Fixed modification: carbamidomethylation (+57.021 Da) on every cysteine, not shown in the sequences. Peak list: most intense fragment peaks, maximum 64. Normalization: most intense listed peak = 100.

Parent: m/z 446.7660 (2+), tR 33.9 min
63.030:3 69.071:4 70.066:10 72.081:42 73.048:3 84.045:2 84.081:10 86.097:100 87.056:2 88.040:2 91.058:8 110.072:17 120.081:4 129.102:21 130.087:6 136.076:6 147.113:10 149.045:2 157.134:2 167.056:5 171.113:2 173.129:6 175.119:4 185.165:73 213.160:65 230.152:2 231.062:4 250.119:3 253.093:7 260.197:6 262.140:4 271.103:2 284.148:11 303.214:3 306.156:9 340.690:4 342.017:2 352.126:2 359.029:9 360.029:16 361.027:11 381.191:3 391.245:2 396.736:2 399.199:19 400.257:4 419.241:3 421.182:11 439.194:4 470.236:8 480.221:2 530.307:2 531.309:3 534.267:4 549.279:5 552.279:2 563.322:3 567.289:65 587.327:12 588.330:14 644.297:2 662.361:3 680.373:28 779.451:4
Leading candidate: IVIPAHDK (prob. 0.99)
Mods: none
Chemical formula: C41H69N11O11
Theoretical neutral mass: 891.5178 Da
Precursor error: -0.4 ppm
Intensity explained: 76%
Bonds covered: 6 of 7
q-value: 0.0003
Interpreted peaks: y(1) 147.113, y(2) 262.140, y(3) 399.199, y(4) 470.236, y(5) 567.289, y(5)^2 284.148, y(6) 680.373, y(6)^2 340.690, b(2) 213.160, y(1)-H2O 129.102, y(1)-NH3 130.087, y(3)-H2O 381.191, y(5)-H2O 549.279, y(6)-H2O 662.361, a(2) 185.165, HD internal 253.093, PAH internal 306.156, IPAH internal 419.241, PAHD internal 421.182, imm P 70.066, imm V 72.081, imm K-NH3 84.081, imm L/I 86.097, imm D 88.040, imm H 110.072

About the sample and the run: The sample was sourced from Segatella baroniae B14. Sample conditions: strain: B14; material: cells; medium: M2-B. Proteolysis: trypsin. Mass spectrometer Q Exactive HF, fragmentation HCD.